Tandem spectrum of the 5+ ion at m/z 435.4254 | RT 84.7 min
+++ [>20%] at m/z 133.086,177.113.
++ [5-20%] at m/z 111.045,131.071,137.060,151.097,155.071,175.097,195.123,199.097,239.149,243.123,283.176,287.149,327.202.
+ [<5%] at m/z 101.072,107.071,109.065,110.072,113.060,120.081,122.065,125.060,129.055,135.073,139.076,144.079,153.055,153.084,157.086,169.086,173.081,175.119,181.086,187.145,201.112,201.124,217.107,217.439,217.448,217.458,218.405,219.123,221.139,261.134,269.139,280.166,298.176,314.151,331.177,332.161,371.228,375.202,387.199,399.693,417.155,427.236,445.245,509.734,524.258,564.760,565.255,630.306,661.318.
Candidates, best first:
#1 FPSLLQEVLQGYHHHPDR, 90%
Mods: none
Formula: C99H145N29O27
Mass error: +1.9 ppm
Matched intensity: 11%
Backbone bonds with an ion: 9 of 17
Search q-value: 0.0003
Order not fixed by the main ion series: F1-S3, L5-V8, L9-Q10, G11-Y12, P16-D17
Ions assigned:
ion	m/z
H immonium	110.072
y1	175.119
y3	387.199
y9-17^2	565.255
Q immonium	101.072
F immonium	120.081
y4	524.258
b3-18	314.151
b4-18	427.236
y8^2	509.734
y6^2	399.693
b4	445.245
y5	661.318
b3	332.161
y10^2	630.306
y9-18^2	564.760

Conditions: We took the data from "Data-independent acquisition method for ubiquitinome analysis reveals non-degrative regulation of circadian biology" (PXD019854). This one is from Homo sapiens. The sample: strain: U2OS; material: cells; treatment: MG132 (proteasome inhibitor); dose: 10 µM; time: 4 h; medium: DMEM with 10% fetal bovine serum; extract: diGly (K-ε-GG) antibody enrichment; fraction: pool P2. The peptides result from digestion with trypsin. For these measurements the instrument was Q Exactive and fragmentation was done by HCD.